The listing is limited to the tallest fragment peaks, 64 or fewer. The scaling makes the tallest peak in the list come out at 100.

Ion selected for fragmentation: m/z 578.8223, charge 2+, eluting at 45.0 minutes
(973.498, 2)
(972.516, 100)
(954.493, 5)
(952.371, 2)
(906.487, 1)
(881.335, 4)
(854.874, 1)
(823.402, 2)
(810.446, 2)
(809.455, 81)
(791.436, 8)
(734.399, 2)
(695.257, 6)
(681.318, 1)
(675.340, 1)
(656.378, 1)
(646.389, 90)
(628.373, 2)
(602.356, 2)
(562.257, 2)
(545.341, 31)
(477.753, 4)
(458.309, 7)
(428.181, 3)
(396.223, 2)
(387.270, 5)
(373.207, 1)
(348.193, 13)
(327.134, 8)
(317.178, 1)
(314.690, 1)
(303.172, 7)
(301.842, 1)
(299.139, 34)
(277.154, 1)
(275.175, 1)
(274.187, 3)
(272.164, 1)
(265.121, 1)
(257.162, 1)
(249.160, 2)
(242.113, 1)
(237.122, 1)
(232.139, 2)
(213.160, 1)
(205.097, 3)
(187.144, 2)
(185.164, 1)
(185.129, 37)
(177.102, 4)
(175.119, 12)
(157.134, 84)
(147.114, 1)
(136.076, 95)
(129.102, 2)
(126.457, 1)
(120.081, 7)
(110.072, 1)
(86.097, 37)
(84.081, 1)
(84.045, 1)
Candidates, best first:
- AIYYTSALVR (confidence 99%)
Mods: none; Calculated mass: 1155.6288 Da; Matched intensity: 90%; Precursor neutral mass: 1155.630 Da
Assigned peaks:
86.10  immonium L/I
136.08  immonium Y
157.13  a2
175.12  y1
185.13  b2
185.16  int(LV-CO)
213.16  int(LV)
237.12  int(YT-CO)
249.16  int(IY-CO)
257.16  y2-NH3
265.12  int(YT)
274.19  y2
277.15  int(IY)
299.14  int(YY-CO)
314.69  y6-H2O^2
327.13  int(YY)
348.19  b3
373.21  int(TSAL)
387.27  y3
396.22  y7-H2O^2
428.18  int(YYT)
458.31  y4
477.75  y8-H2O^2
545.34  y5
628.37  y6-H2O
646.39  y6
791.44  y7-H2O
809.46  y7
972.52  y8

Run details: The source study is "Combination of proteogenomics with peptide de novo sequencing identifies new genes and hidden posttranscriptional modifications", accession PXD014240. Sample species: Sordaria macrospora. The sample: strain: R19027 (wild type); genotype: wild type; genome: PRJNA391581; material: mycelium; time: 7 days; medium: BMM liquid medium; method: trypsin digestion, pH 8. Digestion: trypsin.